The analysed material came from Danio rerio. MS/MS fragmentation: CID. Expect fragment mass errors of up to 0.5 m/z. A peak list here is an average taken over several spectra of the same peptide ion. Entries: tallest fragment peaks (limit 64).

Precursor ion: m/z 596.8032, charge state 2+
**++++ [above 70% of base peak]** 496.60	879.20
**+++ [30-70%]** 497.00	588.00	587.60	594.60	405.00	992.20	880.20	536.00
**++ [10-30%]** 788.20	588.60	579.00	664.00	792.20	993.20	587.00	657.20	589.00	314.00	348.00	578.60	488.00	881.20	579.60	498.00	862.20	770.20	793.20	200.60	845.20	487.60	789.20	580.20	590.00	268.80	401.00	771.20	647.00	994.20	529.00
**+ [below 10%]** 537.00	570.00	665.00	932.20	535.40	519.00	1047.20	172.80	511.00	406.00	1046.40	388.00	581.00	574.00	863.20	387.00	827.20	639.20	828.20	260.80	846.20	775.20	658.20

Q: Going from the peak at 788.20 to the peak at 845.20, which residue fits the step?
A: Difference 57.00, in line with glycine (G) (residue mass 57.02).

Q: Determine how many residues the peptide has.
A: 11 residues in total.

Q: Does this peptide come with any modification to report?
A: No, none to report.

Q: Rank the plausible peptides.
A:
#1 SIISQQMGSNK (confident, 99%)

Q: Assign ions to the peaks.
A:
  348.00 y3+
  405.00 y4+
  536.00 y5+
  664.00 y6+
  792.20 y7+
  879.20 y8+
  992.20 y9+
  496.60 y9++
  314.00 b3+
  401.00 b4+
  657.20 b6+
  788.20 b7+
  845.20 b8+
  932.20 b9+
  1046.40 b10+
  387.00 y4-H2O+
  388.00 y4-NH3+
  519.00 y5-NH3+
  775.20 y7-NH3+
  862.20 y8-NH3+
  639.20 b6-H2O+
  770.20 b7-H2O+
  827.20 b8-H2O+
  588.00 parent-H2O++
  406.00 y4+ isotope
  537.00 y5+ isotope
  658.20 b6+ isotope
  665.00 y6+ isotope
  789.20 b7+ isotope
  846.20 b8+ isotope
  863.20 y8-NH3+ isotope
  880.20 y8+ isotope
  993.20 y9+ isotope

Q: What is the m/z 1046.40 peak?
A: At m/z 1046.40 the ion is b10+, which denotes the first 10 residues (SIISQQMGSN), charge 1+.